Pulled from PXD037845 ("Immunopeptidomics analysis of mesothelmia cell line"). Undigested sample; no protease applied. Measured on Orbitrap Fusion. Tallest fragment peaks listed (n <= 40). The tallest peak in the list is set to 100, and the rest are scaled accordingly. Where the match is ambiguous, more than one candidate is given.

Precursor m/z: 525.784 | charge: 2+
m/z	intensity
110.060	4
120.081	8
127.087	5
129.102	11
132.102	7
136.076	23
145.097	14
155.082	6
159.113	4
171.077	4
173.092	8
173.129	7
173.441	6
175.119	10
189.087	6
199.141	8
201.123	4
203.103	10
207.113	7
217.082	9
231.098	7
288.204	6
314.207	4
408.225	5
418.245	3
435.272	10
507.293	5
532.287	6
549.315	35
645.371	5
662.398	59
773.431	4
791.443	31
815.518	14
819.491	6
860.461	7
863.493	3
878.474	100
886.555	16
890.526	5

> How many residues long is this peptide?
The peptide is 9 residues long.

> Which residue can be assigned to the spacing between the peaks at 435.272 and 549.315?
The difference is 114.043, which corresponds to asparagine (N), residue mass 114.043.

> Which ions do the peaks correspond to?
- 175.119: y1
- 288.204: y2
- 435.272: y3
- 549.315: y4
- 662.398: y5
- 791.443: y6
- 878.474: y7
- 173.092: b2
- 418.245: y3-NH3
- 532.287: y4-NH3
- 645.371: y5-NH3
- 773.431: y6-H2O
- 860.461: y7-H2O
- 155.082: b2-H2O
- 145.097: a2
- 171.077: int. TS-H2O
- 189.087: int. TS
- 217.082: int. SE
- 120.081: immonium F

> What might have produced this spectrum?
ATSELNFLR
Probability: 0.99
Other contenders: none in contention

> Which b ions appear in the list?
b2.

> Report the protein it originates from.
FERM domain-containing protein 5 (FRMD5, Q7Z6J6), residues 189 to 197.

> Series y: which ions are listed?
y1, y2, y3, y4, y5, y6 and y7.